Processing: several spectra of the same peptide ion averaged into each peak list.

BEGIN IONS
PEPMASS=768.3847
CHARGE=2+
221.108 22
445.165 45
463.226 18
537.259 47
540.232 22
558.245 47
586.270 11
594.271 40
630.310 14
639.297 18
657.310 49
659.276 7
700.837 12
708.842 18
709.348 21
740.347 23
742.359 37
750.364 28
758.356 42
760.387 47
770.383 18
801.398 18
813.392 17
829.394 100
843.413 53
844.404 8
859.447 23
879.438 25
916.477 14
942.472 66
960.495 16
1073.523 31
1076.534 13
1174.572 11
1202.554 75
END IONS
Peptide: ASNGDIVTAIMELTT
P(correct): 99%
PTMs: none
Calculated monoisotopic mass: 1534.7549 Da
Intensity explained: 68%
What each peak is: 221.108 y2 | 445.165 b5 | 463.226 y4 | 540.232 b6-H2O | 558.245 b6 | 594.271 y5 | 639.297 b7-H2O | 657.310 b7 | 740.347 b8-H2O | 758.356 b8 | 760.387 y7-H2O | 801.398 a9 | 829.394 b9 | 879.438 y8 | 942.472 b10 | 960.495 y9-H2O | 1073.523 b11 | 1174.572 a12 | 1202.554 b12

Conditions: The sample was sourced from Zea mays. For these spectra the fragmentation method was CID.